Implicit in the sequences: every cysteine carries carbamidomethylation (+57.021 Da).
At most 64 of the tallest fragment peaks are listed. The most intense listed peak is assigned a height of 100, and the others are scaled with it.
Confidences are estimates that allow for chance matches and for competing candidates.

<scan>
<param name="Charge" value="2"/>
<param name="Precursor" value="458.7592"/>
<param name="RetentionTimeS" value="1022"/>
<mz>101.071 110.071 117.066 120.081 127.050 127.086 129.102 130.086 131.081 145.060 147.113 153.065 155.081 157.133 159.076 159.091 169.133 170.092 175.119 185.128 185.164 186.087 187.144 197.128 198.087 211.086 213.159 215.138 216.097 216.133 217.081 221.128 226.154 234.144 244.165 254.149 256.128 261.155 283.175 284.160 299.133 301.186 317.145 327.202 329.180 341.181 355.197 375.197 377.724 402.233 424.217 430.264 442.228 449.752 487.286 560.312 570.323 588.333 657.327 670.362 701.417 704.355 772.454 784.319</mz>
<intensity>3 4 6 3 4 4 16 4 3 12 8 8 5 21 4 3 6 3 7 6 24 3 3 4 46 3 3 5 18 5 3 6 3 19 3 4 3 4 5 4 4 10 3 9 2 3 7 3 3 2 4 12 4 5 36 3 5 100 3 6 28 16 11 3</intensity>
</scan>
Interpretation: GSAITGPVSK
Confidence: 0.99
Molecular formula: C39H69N11O14
Bond coverage: 7 of 9
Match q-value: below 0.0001
Source protein: Large ribosomal subunit protein uL14 (LOC116295442, A0A6P8HUQ6)
Protein positions: 114-123
Precursor neutral mass: 915.504 Da
Fragment matches: 117.066 a2; 127.050 b2-H2O; 127.086 internal GP-CO; 129.102 y1-H2O; 130.086 y1-NH3; 131.081 internal SA-CO; 145.060 b2; 147.113 y1; 155.081 internal GP; 157.133 internal AI-CO; 159.076 internal SA; 169.133 internal PV-CO; 185.128 internal AI; 187.144 internal IT-CO; 197.128 internal PV; 198.087 b3-H2O; 215.138 internal IT; 216.097 b3; 216.133 y2-H2O; 234.144 y2; 254.149 internal GPV; 256.128 internal TGP; 284.160 internal PVS; 301.186 a4; 329.180 b4; 341.181 internal GPVS; 355.197 internal TGPV; 377.724 y8-H2O^2; 430.264 y4; 449.752 parent-H2O^2; 487.286 y5; 570.323 y6-H2O; 588.333 y6; 701.417 y7; 772.454 y8

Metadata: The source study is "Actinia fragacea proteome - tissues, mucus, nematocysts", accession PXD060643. The sample is from Actinia fragacea. Sample details: material: nematocysts; extract: SDT buffer protein extract, trypsin digest. The digesting enzyme was trypsin. The measurements were made on Q Exactive HF.